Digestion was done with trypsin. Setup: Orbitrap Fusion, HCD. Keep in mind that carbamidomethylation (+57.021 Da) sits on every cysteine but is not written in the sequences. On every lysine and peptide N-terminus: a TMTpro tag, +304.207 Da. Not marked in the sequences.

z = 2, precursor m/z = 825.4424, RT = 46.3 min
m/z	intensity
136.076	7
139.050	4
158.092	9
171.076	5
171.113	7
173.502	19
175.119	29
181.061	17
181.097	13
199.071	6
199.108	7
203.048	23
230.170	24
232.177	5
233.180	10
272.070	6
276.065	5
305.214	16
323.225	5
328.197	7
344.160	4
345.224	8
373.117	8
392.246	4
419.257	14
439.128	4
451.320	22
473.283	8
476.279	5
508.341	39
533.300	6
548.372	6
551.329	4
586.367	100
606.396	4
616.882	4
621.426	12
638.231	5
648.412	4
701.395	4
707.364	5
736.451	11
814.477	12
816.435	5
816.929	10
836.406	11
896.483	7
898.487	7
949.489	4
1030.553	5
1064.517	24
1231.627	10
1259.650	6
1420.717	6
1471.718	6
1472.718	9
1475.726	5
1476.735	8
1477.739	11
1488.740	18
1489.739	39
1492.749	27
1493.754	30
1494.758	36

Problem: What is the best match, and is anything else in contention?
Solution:
1. NGGSSELDLQGIR: 0.99

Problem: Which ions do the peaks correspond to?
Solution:
175.12 y1
345.22 y3
473.28 y4
586.37 y5
701.40 y6
814.48 y7
1030.55 y9
1231.63 y12
419.26 b1
476.28 b2
533.30 b3
707.36 b5
836.41 b6
949.49 b7
1064.52 b8
158.09 y1-17
328.20 y3-17
816.44 prec-18^2
816.93 prec-17^2
305.21 cleaved tag

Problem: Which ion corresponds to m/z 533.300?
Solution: The annotation at m/z 533.300 is b3, which stands for the first 3 residues (NGG), charge 1+.